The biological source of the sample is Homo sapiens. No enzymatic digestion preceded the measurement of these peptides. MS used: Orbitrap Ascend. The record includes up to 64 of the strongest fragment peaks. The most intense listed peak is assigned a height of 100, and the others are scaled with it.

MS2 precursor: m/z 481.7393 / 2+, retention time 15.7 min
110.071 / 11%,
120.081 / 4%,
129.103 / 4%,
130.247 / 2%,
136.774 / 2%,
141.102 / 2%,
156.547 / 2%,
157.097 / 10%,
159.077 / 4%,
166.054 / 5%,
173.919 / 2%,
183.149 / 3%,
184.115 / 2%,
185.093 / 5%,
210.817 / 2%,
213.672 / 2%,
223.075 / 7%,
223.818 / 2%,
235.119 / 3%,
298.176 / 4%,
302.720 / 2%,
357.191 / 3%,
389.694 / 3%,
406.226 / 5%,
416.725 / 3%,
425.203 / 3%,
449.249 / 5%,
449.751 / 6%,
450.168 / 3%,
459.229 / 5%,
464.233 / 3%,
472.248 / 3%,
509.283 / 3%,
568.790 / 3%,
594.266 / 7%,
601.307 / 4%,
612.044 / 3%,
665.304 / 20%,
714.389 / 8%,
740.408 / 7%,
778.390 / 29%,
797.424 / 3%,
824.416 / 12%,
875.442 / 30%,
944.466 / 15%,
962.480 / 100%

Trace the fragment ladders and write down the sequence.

The neutral mass calculated from the precursor m/z 481.7393 and charge 2+ is 961.464 Da.

In the y series, reading runs from the C-terminus and begins at water plus a proton (19.018):
y1 166.054: +147.036 = M(+15.99)
y2 223.075: +57.021 = G
y ion 594.266: +371.191 = unidentified residues
y ion 665.304: +71.038 = A
y ion 778.390: +113.086 = L/I
y ion 875.442: +97.052 = P
Remainder from the last y ion to MH+: 87.03 = S

Series: b; read from: N-terminus; start: a proton (1.007):
b2 185.093: +184.086 = a gap that may be P + S (this step gives no order)
b3 298.176: +113.083 = L/I
b ion 740.408: +442.232 = unidentified residues
b ion 797.424: +57.016 = G
The gap from the last b ion to the whole peptide (MH+, less water) is 147.04, which corresponds to M(+15.99)

Partial sequence: SPLA[371.191 Da]GM(ox). L is written for L/I.

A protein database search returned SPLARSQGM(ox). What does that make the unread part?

Gap 371.191 -> RSQ (371.192)
Calculated mass 961.465 Da; observed 961.464 Da.

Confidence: 99%
Marked peaks: 157.10 [a2+]; 159.08 [y2-CH4SO+]; 166.05 [y1+]; 185.09 [b2+]; 223.08 [y2+]; 298.18 [b3+]; 389.69 [y7++]; 594.27 [y5+]; 601.31 [y6-CH4SO+]; 665.30 [y6+]; 714.39 [y7-CH4SO+]; 740.41 [b7+]; 778.39 [y7+]; 797.42 [b8+]; 875.44 [y8+]; 962.48 [precursor+]